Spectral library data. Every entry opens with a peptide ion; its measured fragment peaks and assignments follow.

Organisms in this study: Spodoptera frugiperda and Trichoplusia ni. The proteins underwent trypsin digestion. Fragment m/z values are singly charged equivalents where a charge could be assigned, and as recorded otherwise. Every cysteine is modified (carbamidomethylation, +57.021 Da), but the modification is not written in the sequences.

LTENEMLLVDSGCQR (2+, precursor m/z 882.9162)
Mz:934.443, height:100, label:y8;
Mz:821.355, height:90, label:y7;
Mz:1047.531, height:79, label:y9;
Mz:722.287, height:77, label:y6;
Mz:607.260, height:76, label:y5;
Mz:1178.570, height:69, label:y10;
Mz:261.157, height:17;
Mz:1471.654, height:16;
Mz:296.099, height:11;
Mz:393.157, height:10;
Mz:147.113, height:9;
Mz:197.129, height:9, label:b2-H2O;
Mz:175.119, height:9, label:y1;
Mz:377.130, height:8;
Mz:129.102, height:8;
Mz:244.093, height:8, label:int EN;
Mz:185.326, height:8;
Mz:144.050, height:7;
Mz:167.215, height:7
Match confidence: very strong

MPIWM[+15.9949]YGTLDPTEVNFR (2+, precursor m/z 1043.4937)
Mz:862.444, height:100, label:y7;
Mz:1248.620, height:30, label:y11;
Mz:1411.693, height:18, label:y12;
Mz:977.476, height:17, label:y8;
Mz:1412.675, height:17;
Mz:342.185, height:16, label:b3;
Mz:1680.805, height:15, label:y14-CH4SO;
Mz:1495.745, height:12;
Mz:1090.557, height:9, label:y9;
Mz:1494.718, height:8, label:y13-CH4SO;
Mz:229.100, height:7, label:b2;
Mz:334.123, height:7, label:int WM[+15.9949];
Mz:864.438, height:7;
Mz:1191.603, height:6, label:y10;
Mz:159.092, height:6, label:imm(W);
Mz:397.224, height:6, label:int PIW;
Mz:178.237, height:5;
Mz:1348.613, height:4;
Mz:1192.626, height:4;
Mz:1558.701, height:3, label:y13;
Mz:535.299, height:3, label:y4;
Mz:183.149, height:3, label:int PI-CO;
Mz:675.306, height:3, label:b5;
Mz:253.096, height:3;
Mz:544.263, height:3, label:int PIWM[+15.9949];
Mz:175.120, height:3, label:y1;
Mz:1021.437, height:3;
Mz:1989.919, height:3;
Mz:500.272, height:3, label:a4;
Mz:528.268, height:3, label:b4;
Mz:211.144, height:3, label:int PI;
Mz:845.416, height:3, label:y7-NH3;
Mz:324.175, height:2, label:b3-H2O;
Mz:1413.715, height:2;
Mz:1794.874, height:2;
Mz:1745.795, height:2;
Mz:928.488, height:2;
Mz:262.151, height:2;
Mz:201.106, height:2, label:a2;
Mz:946.470, height:2;
Mz:556.278, height:2;
Mz:747.577, height:2;
Mz:271.605, height:1;
Mz:180.731, height:1
Match confidence: very strong

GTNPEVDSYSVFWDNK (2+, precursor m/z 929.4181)
Mz:1814.793, height:100;
Mz:709.330, height:83, label:y5;
Mz:562.262, height:70, label:y4;
Mz:227.103, height:64, label:int PE;
Mz:1260.554, height:51, label:y10;
Mz:376.184, height:44, label:y3;
Mz:1754.766, height:41;
Mz:895.432, height:39, label:y7;
Mz:1360.642, height:38;
Mz:261.156, height:36, label:y2;
Mz:1796.792, height:35;
Mz:1261.542, height:35;
Mz:1359.624, height:34, label:y11;
Mz:1145.521, height:33, label:y9;
Mz:441.200, height:32, label:int PEVD;
Mz:199.108, height:29, label:int PE-CO;
Mz:178.211, height:27;
Mz:1585.702, height:23;
Mz:326.172, height:22, label:int PEV;
Mz:141.066, height:18, label:b2-H2O;
Mz:1058.496, height:16, label:y8;
Mz:889.398, height:11;
Mz:898.409, height:10;
Mz:890.378, height:10;
Mz:449.182, height:10, label:int FWD;
Mz:920.909, height:9, label:precursor-NH3^2;
Mz:892.895, height:9;
Mz:129.102, height:9, label:y1-H2O;
Mz:1146.507, height:9;
Mz:255.110, height:8, label:b3-H2O;
Mz:921.381, height:8;
Mz:244.129, height:8, label:y2-NH3;
Mz:868.876, height:8;
Mz:880.397, height:7;
Mz:808.403, height:7, label:y6;
Mz:1576.980, height:7;
Mz:273.121, height:7, label:b3;
Mz:1242.503, height:7;
Mz:334.157, height:7, label:int FW;
Mz:1488.688, height:6;
Mz:923.583, height:6;
Mz:860.393, height:6;
Mz:324.121, height:6;
Mz:211.688, height:6;
Mz:691.297, height:6, label:int PEVDSY;
Mz:195.077, height:6;
Mz:212.105, height:6, label:int NP;
Mz:581.257, height:6, label:b6-NH3;
Mz:483.193, height:6;
Mz:485.206, height:6;
Mz:528.224, height:5;
Mz:159.091, height:5, label:imm(W);
Mz:146.039, height:5;
Mz:580.286, height:5;
Mz:201.120, height:5;
Mz:225.607, height:4;
Mz:151.593, height:4;
Mz:201.603, height:4;
Mz:120.081, height:3, label:imm(F)
Match confidence: very strong